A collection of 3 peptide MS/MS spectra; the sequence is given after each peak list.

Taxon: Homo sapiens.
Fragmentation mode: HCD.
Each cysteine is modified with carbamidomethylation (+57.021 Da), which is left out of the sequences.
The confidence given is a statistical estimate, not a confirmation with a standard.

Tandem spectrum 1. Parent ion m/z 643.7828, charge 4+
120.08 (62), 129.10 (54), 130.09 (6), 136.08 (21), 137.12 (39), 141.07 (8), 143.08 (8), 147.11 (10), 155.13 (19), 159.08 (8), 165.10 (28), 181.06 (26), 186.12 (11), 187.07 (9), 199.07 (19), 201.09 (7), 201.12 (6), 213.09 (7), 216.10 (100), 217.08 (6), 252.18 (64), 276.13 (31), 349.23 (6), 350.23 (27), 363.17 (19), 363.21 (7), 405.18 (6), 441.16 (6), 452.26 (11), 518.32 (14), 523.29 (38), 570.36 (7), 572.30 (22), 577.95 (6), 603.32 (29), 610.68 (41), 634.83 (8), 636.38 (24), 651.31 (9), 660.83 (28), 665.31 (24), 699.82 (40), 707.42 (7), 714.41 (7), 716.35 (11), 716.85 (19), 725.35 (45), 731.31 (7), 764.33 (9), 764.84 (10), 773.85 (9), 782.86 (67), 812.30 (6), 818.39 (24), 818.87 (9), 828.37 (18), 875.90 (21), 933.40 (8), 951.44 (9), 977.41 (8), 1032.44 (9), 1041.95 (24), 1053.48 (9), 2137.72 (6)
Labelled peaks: 120.08 is F immonium | 129.10 is y1-H2O | 130.09 is y1-NH3 | 136.08 is Y immonium | 147.11 is y1 | 159.08 is DA-CO internal | 187.07 is DA internal | 199.07 is b2-NH3 | 216.10 is b2 | 217.08 is ES internal | 276.13 is QF internal | 363.17 is b3 | 405.18 is FQE internal | 570.36 is y5 | 603.32 is y11++ | 660.83 is y12++ | 714.41 is y7 | 716.35 is y13-H2O++ | 716.85 is y13-H2O++ 13C | 725.35 is y13++ | 773.85 is y14-H2O++ | 782.86 is y14++ | 818.39 is y15++ | 875.90 is y16++ | 933.40 is y17++ | 1032.44 is y19-H2O++
Possible peptides: {"SQFQESDDADEDYGRDSGPPTKK": "very high"}

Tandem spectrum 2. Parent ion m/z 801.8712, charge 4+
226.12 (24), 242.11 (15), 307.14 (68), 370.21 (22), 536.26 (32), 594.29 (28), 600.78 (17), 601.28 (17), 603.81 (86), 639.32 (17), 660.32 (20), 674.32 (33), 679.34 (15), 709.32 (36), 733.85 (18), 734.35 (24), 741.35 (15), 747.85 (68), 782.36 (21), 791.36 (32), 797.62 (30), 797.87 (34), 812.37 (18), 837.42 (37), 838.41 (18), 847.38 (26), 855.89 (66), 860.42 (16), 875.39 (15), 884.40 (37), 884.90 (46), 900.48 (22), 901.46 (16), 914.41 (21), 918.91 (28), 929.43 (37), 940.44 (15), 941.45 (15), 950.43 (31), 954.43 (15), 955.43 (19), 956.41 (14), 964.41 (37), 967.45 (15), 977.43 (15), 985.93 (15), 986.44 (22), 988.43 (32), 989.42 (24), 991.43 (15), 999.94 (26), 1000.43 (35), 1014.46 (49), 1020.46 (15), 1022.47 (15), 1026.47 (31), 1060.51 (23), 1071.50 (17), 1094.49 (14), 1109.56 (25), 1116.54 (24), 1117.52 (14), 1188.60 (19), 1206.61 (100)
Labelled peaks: 226.12 is APG internal | 242.11 is PGS internal | 307.14 is y2 | 370.21 is PGSK internal | 536.26 is b8++ | 594.29 is y5 | 600.78 is b9++ | 601.28 is b9++ 13C | 603.81 is y11++ | 639.32 is y12++ | 674.32 is b10++ | 709.32 is y6 | 747.85 is b11++ | 782.36 is b12-H2O++ | 791.36 is b12++ | 797.62 is prec-NH3++++ | 797.87 is prec-NH3++++ 13C | 812.37 is y15++ | 837.42 is y7 | 847.38 is b13-NH3++ | 855.89 is b13++ | 875.39 is b14-H2O++ | 884.40 is b14++ | 884.90 is b14++ 13C | 929.43 is y17++ | 950.43 is y24+++ | 964.41 is b15++ | 988.43 is y25+++ | 991.43 is b16-NH3++ | 999.94 is b16++ | 1071.50 is b8 | 1109.56 is y10 | 1188.60 is y11-H2O | 1206.61 is y11
Possible peptides: {"KINHCRFDEFFSEGCAPGSKKDSSLCK": "very high"}

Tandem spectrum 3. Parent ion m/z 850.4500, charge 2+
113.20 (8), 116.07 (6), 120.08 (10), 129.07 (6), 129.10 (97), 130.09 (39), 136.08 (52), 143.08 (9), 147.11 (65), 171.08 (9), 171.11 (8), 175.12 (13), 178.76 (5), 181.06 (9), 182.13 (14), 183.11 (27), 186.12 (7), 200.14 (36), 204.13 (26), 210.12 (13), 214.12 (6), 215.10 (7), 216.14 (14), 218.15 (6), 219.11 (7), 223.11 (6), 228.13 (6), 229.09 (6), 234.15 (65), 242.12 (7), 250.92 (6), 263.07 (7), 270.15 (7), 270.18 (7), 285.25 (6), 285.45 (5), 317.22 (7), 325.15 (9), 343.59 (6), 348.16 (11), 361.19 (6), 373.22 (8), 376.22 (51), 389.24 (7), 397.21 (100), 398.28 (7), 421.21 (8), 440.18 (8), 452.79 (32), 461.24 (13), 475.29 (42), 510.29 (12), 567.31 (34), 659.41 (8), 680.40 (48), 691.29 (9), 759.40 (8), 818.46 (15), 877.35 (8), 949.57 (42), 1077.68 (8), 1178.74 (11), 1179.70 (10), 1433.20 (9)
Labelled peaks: 129.10 is y1-H2O | 130.09 is y1-NH3 | 136.08 is Y immonium | 147.11 is y1 | 171.08 is b2-H2O | 171.11 is GL internal | 186.12 is KG internal | 216.14 is y2-H2O | 234.15 is y2 | 242.12 is b3-H2O | 263.07 is DM(+15.99) internal | 270.18 is GLV internal | 397.21 is y3 | 398.28 is KGLV internal | 421.21 is GIYS internal | 475.29 is y9++ | 510.29 is y4 | 567.31 is y5 | 680.40 is y6 | 818.46 is prec-CH4SO++ | 949.57 is y9 | 1077.68 is y10
Possible peptides: {"STADM(+15.99)TKGLVLGIYSK": "very high"}